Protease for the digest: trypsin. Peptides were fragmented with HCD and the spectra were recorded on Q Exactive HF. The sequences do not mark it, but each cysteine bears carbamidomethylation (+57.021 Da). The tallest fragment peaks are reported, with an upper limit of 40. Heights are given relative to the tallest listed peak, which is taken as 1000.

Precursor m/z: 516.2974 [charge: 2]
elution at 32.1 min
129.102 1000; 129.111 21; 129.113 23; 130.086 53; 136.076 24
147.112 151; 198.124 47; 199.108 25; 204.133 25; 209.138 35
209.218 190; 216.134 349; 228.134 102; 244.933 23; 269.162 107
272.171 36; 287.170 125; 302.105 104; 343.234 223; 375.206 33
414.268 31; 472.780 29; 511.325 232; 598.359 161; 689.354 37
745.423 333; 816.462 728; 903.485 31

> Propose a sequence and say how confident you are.
SKAFSPAPVK [very high]

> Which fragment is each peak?
y1-H2O = 129.10; y1-NH3 = 130.09; y1 = 147.11; b2-H2O = 198.12; b2-NH3 = 199.11; b2 = 216.13; b3-H2O = 269.16; b3 = 287.17; y3 = 343.23; y4 = 414.27; y9++ = 472.78; y5 = 511.33; y6 = 598.36; b7 = 689.35; y7 = 745.42; y8 = 816.46

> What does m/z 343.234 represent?
It is y3 at m/z 343.234: the last 3 residues (PVK), charge 1+.

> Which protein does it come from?
Aspartyl/glutamyl-tRNA(Asn/Gln) amidotransferase subunit B (gatB, A0A3S6QYU1, Liquorilactobacillus nagelii), residues 19 to 28; the same sequence is also encoded elsewhere (other genes: 1).